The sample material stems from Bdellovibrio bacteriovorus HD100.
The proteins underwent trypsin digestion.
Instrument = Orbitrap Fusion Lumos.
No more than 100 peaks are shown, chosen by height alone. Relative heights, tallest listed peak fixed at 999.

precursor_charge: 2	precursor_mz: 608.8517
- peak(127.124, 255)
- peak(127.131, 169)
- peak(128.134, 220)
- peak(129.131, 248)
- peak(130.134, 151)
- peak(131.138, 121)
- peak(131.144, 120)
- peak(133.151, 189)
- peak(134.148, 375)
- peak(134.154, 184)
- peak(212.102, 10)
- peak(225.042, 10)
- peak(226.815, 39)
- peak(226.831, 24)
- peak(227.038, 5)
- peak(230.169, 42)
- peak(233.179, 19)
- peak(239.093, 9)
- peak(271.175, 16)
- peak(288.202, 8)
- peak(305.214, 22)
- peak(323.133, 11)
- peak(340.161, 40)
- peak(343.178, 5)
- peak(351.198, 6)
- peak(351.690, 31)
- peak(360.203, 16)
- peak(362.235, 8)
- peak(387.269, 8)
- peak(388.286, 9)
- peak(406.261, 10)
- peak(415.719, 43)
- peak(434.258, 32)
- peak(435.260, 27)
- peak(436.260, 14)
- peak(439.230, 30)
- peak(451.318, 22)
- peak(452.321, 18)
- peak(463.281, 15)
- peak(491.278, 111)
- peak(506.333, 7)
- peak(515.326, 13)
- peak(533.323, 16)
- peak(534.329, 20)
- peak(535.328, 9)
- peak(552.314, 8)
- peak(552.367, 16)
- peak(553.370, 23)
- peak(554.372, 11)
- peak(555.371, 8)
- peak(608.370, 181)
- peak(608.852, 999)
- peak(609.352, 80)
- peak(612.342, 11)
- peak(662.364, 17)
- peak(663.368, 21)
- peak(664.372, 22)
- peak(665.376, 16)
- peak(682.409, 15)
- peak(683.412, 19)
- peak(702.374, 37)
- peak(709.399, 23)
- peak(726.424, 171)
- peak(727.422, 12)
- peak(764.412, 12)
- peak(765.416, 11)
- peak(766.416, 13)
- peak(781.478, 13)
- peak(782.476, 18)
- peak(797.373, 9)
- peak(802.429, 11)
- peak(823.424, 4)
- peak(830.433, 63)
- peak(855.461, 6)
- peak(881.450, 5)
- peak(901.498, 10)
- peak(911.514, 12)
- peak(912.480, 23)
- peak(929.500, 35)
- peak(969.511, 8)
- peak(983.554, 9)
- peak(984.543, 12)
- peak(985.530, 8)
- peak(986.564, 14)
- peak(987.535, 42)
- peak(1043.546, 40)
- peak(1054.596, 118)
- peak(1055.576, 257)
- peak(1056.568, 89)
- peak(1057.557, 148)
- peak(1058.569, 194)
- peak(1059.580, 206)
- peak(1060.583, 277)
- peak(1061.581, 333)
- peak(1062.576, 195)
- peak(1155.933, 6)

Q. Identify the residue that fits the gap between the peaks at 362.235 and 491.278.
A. Subtraction gives 129.043, which matches the residue mass of glutamate (E) (129.043).

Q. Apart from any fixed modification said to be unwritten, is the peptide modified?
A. Yes, specifically a TMTpro tag on the N-terminus.

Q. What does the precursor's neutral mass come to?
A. By the relation M = (m/z − 1.00728) × 2, M is 1215.689 Da.

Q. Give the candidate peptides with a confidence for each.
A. [+304.2071]-GEPNQVIR [very strong, 99%]

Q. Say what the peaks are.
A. 608.85 [parent^2+] | 134.15 [reporter ion] | 127.12 [reporter ion] | 129.13 [reporter ion] | 128.13 [reporter ion] | 133.15 [reporter ion] | 134.15 [reporter ion] | 726.42 [y6] | 127.13 [reporter ion] | 130.13 [reporter ion] | 131.14 [reporter ion] | 131.14 [reporter ion] | 491.28 [b2] | 609.35 [parent^2+ 13C] | 830.43 [b5] | 702.37 [b4] | 929.50 [b6] | 912.48 [b6-NH3] | 709.40 [y6-NH3] | 305.21 [tag ion] | 271.18 [y2-NH3] | 463.28 [a2] | 515.33 [y4] | 727.42 [y6 13C] | 612.34 [y5-NH3] | 901.50 [a6] | 362.24 [b1] | 288.20 [y2] | 387.27 [y3] | 855.46 [y7]

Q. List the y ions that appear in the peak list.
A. y2, y3, y4, y6 and y7.

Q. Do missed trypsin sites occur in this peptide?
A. Missed sites: 0.